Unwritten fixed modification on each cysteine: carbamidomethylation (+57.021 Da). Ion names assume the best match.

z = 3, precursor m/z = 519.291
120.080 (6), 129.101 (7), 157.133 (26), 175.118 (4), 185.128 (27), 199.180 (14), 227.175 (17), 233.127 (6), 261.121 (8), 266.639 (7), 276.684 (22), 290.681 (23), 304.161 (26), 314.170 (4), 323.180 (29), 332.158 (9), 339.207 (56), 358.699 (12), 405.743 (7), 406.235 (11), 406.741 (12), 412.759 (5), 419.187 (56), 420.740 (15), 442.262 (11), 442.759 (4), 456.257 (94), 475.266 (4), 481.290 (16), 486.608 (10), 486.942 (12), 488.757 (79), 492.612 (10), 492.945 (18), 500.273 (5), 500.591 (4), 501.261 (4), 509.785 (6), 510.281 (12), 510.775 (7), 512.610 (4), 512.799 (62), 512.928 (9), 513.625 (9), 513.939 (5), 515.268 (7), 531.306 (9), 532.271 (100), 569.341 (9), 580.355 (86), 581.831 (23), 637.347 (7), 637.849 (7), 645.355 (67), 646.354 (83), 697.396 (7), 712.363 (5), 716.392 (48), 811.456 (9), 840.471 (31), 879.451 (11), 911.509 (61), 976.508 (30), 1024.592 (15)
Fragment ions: 175.118 y1 +R, 304.161 y2 +E, 419.187 y3 +D, 532.271 y4 +L, 266.639 y4^2+, 645.355 y5 +L, 323.180 y5^2+, 716.392 y6 +A, 358.699 y6^2+, 879.451 y7 +Y, 976.508 y8 +P, 488.757 y8^2+, 481.290 b4, 580.355 b5 +V, 290.681 b5^2+, 339.207 b6^2+ +P, 840.471 b7 +Y, 420.740 b7^2+, 911.509 b8 +A, 456.257 b8^2+, 1024.592 b9 +L, 512.799 b9^2+, 569.341 b10^2+ +L, 157.133 internal AL-CO, 185.128 internal AL, 199.180 internal LL-CO, 227.175 internal LL, 233.127 internal PY-CO, 261.121 internal PY, 332.158 internal PYA
Assignment: NPRLVPYALLDER, very strong
Modified residues: none
Calculated mass: 1554.8518 Da
Explained intensity: 74%
Measured neutral mass: 1554.851 Da
Residues whose order the peaks leave open: N1-L4

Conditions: The sample: run type: standard. Fragmented by HCD. Origin: chemical peptide synthesis.